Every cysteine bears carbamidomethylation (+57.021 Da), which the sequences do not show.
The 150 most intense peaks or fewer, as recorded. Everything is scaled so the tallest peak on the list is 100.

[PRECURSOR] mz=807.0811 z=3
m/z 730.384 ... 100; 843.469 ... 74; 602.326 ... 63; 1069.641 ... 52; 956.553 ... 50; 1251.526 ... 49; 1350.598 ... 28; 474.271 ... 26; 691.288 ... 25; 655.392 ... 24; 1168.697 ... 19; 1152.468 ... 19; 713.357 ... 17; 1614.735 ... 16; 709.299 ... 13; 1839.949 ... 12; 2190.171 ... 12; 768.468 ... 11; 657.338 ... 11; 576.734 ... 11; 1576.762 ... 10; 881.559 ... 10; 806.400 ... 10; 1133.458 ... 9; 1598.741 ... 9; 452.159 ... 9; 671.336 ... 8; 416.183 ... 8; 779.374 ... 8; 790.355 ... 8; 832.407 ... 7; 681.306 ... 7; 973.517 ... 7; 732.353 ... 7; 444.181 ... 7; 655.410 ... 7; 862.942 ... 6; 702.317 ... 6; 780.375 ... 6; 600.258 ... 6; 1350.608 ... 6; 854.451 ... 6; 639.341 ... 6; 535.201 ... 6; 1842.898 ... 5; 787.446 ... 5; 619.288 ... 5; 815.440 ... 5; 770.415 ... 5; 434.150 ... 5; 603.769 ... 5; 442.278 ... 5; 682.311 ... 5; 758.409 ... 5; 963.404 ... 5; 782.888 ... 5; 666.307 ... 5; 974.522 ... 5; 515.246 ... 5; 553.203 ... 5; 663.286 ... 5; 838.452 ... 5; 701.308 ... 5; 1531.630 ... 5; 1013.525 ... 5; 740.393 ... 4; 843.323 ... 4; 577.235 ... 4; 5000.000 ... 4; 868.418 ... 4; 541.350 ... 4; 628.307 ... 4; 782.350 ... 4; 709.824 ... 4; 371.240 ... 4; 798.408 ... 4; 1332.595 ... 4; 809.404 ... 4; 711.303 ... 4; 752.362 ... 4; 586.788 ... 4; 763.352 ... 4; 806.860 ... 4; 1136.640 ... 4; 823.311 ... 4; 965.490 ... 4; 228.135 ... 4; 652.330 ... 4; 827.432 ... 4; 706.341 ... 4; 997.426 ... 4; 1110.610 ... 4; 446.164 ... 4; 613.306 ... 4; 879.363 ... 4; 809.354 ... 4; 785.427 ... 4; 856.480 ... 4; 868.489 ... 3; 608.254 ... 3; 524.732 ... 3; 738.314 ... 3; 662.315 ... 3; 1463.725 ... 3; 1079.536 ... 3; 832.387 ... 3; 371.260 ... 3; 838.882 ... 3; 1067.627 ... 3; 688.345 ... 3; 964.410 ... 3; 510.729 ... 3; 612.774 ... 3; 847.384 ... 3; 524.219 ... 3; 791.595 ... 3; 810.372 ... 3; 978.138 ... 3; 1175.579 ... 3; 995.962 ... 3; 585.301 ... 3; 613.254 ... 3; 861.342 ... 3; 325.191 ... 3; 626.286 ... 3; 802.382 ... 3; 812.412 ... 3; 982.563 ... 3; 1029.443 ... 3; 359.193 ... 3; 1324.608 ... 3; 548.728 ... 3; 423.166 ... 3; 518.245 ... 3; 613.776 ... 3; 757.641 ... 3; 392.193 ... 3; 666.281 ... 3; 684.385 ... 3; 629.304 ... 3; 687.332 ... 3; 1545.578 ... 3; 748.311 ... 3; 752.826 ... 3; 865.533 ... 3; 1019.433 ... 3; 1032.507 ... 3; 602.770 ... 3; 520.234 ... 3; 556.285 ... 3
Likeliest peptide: GFSCTGVVDNDVVLLLQQAIDR, 0.99
Precursor mass error: +0.1 ppm | Matched intensity: 50% | Bond coverage: 11 of 21 | Residues the ladder does not order: G1-C4, G6-V7, V8-D11, A19-R22
Annotated peaks: 474.271 is y4+; 602.326 is y5+; 730.384 is y6+; 843.469 is y7+; 956.553 is y8+; 1069.641 is y9+; 1168.697 is y10+; 452.159 is b4+; 553.203 is b5+; 709.299 is b7+; 1152.468 is b11+; 1251.526 is b12+; 1350.598 is b13+; 1576.762 is b15+; 585.301 is y5-NH3+; 713.357 is y6-NH3+; 434.150 is b4-H2O+; 535.201 is b5-H2O+; 691.288 is b7-H2O+; 790.355 is b8-H2O+; 1019.433 is b10-H2O+; 1332.595 is b13-H2O+; 681.306 is a7+; 682.311 is a7+ M+1

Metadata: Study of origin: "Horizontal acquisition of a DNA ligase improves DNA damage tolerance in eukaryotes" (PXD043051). Species sampled: Adineta vaga. Recorded for this sample: material: whole animal soluble protein extract. The enzyme used for digestion was trypsin. Which instrument? timsTOF Pro.